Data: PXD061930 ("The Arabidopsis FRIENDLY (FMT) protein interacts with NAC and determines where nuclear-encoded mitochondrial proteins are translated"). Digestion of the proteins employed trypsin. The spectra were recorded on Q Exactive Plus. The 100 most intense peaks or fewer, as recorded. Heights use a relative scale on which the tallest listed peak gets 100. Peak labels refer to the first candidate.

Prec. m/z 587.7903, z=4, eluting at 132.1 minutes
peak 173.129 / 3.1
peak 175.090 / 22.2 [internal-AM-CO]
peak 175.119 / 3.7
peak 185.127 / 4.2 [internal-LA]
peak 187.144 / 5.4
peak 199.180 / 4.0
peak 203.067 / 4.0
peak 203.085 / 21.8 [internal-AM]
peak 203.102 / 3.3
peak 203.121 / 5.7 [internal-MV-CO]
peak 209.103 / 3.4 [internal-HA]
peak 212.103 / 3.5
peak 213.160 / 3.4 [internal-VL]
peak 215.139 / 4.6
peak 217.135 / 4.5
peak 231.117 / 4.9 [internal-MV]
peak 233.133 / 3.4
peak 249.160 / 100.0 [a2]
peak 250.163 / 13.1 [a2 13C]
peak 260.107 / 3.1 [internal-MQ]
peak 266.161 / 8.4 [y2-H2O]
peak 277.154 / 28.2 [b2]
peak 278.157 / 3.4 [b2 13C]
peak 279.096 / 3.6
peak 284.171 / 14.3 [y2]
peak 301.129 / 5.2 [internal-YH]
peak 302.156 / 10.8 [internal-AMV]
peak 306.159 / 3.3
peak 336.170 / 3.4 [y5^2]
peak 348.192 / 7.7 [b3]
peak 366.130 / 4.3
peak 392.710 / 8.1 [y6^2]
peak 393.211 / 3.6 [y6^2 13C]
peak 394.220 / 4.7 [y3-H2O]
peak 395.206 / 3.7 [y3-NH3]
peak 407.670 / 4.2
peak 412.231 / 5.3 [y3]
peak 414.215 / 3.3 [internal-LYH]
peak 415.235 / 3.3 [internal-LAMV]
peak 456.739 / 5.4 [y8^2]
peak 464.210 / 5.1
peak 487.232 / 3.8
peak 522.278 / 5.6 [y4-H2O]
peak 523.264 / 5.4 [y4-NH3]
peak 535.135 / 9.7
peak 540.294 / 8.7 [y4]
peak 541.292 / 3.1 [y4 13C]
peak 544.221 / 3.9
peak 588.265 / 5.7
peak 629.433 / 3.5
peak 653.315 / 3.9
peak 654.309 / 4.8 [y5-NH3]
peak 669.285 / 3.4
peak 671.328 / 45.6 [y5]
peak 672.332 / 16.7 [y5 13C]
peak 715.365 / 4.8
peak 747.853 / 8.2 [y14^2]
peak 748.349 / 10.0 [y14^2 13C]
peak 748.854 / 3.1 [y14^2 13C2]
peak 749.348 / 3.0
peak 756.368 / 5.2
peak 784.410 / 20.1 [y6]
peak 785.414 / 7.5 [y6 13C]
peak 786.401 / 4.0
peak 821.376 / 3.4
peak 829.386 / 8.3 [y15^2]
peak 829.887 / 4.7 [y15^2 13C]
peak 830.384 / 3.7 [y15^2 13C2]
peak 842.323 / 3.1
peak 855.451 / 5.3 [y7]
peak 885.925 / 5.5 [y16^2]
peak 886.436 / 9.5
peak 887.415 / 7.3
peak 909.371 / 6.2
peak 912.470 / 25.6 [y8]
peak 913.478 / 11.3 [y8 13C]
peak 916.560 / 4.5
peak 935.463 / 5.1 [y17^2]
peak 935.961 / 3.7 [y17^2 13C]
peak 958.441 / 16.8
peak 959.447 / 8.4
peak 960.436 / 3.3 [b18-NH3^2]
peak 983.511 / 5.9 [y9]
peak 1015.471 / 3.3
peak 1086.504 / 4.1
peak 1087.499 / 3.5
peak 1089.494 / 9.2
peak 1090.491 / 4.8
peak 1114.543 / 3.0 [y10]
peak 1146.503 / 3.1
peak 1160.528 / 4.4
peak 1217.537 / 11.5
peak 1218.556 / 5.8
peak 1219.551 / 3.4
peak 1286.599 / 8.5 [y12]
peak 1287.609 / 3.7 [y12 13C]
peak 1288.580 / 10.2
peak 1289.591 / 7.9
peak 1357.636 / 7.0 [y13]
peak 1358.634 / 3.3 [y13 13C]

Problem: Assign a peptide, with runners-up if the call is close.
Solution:
- YLAMVLYHAGDMAGAIMQQHK, 99%

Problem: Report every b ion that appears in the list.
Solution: b2 and b3.